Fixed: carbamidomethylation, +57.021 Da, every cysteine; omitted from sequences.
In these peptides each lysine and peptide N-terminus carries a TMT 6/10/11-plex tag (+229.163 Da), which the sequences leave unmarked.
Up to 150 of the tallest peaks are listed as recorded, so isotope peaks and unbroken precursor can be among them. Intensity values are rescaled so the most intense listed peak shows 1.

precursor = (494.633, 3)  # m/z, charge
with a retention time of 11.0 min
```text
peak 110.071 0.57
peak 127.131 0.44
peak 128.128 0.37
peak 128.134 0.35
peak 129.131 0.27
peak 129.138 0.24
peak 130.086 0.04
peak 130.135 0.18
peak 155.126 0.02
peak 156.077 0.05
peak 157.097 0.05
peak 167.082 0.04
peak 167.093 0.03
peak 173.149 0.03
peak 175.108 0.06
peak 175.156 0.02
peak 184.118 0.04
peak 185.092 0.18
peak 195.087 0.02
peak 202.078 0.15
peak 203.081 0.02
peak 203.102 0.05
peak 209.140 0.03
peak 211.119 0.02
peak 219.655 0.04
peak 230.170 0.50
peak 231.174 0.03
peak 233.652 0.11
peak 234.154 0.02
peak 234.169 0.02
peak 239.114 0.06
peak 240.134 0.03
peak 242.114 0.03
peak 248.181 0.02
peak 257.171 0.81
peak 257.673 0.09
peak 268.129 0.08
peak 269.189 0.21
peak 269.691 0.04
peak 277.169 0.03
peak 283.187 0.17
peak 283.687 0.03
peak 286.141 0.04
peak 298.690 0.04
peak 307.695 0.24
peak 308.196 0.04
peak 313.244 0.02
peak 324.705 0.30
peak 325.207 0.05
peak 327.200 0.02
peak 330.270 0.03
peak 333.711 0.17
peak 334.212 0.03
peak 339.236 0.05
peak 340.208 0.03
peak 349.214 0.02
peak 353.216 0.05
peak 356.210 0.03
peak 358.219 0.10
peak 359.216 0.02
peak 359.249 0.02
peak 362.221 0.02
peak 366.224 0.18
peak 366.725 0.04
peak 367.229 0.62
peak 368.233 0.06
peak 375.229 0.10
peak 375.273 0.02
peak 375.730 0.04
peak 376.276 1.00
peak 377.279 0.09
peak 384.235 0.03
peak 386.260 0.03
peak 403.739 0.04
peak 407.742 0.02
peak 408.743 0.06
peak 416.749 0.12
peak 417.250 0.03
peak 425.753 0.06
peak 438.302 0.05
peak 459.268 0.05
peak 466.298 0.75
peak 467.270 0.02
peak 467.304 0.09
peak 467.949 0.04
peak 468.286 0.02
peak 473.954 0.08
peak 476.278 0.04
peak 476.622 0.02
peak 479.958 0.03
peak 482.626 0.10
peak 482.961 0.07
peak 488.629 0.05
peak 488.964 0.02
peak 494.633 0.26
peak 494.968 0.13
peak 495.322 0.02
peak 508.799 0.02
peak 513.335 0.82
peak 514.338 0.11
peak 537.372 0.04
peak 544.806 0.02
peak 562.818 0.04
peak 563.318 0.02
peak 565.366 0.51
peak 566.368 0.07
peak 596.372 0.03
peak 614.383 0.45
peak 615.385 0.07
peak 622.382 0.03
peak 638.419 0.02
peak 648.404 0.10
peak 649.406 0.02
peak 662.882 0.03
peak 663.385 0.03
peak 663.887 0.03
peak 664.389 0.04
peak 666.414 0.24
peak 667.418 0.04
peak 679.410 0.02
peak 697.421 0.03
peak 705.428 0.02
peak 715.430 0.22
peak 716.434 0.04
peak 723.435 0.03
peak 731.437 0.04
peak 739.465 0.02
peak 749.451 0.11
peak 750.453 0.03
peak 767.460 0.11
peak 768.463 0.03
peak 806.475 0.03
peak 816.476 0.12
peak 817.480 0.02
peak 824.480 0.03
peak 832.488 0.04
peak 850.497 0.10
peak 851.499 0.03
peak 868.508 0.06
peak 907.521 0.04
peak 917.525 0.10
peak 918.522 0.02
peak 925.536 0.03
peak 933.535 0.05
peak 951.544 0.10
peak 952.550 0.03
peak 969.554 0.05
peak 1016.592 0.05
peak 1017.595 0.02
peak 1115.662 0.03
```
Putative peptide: HVVTTTTHK
Match probability: 0.99
Modifications: only the fixed ones; Explained intensity: 83%; Backbone bonds with an ion: 8 of 8; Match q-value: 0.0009; Precursor neutral mass: 1480.877 Da; Stretches of unproven order: none
Fragment ions:
* 110.071 = imm(H)
* 127.131 = reporter ion
* 128.128 = reporter ion
* 128.134 = reporter ion
* 129.131 = reporter ion
* 129.138 = reporter ion
* 130.135 = reporter ion
* 175.108 = int. TT-CO
* 184.118 = b1++
* 185.092 = int. TT-H2O
* 203.102 = int. TT
* 211.119 = int. TH-CO
* 230.170 = cleaved tag
* 231.174 = cleaved tag 13C
* 233.652 = b2++
* 234.154 = b2++ 13C
* 239.114 = int. TH
* 257.171 = y2++
* 257.673 = y2++ 13C
* 283.187 = b3++
* 283.687 = b3++ 13C
* 298.690 = y3-H2O++
* 307.695 = y3++
* 308.196 = y3++ 13C
* 324.705 = b4-H2O++
* 325.207 = b4-H2O++ 13C
* 333.711 = b4++
* 334.212 = b4++ 13C
* 339.236 = a1
* 349.214 = y4-H2O++
* 358.219 = y4++
* 359.249 = y1-NH3
* 367.229 = b1
* 368.233 = b1 13C
* 375.229 = b5-H2O++
* 375.730 = b5-H2O++ 13C
* 376.276 = y1
* 377.279 = y1 13C
* 384.235 = b5++
* 408.743 = y5++
* 425.753 = b6-H2O++
* 438.302 = a2
* 459.268 = y6++
* 466.298 = b2
* 467.304 = b2 13C
* 476.278 = b7-H2O++
* 488.629 = parent-H2O+++
* 488.964 = parent-H2O+++ 13C
* 494.633 = parent+++
* 494.968 = parent+++ 13C
* 495.322 = y2-H2O
* 508.799 = y7++
* 513.335 = y2
* 514.338 = y2 13C
* 537.372 = a3
* 544.806 = b8-H2O++
* 565.366 = b3
* 566.368 = b3 13C
* 596.372 = y3-H2O
* 614.383 = y3
* 615.385 = y3 13C
* 638.419 = a4
* 648.404 = b4-H2O
* 649.406 = b4-H2O 13C
* 666.414 = b4
* 667.418 = b4 13C
* 697.421 = y4-H2O
* 715.430 = y4
* 716.434 = y4 13C
* 739.465 = a5
* 749.451 = b5-H2O
* 750.453 = b5-H2O 13C
* 767.460 = b5
* 768.463 = b5 13C
* 816.476 = y5
* 817.480 = y5 13C
* 850.497 = b6-H2O
* 851.499 = b6-H2O 13C
* 868.508 = b6
* 917.525 = y6
* 918.522 = y6 13C
* 951.544 = b7-H2O
* 952.550 = b7-H2O 13C
* 969.554 = b7
* 1016.592 = y7
* 1017.595 = y7 13C
* 1115.662 = y8

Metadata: Species: Chryseobacterium sp. P567. The sample: strain: WX1; material: cells; time: 24 h; medium: doxycycline degradation medium. enzyme=trypsin. Precursors were fragmented using HCD; instrument: Orbitrap Exploris 480.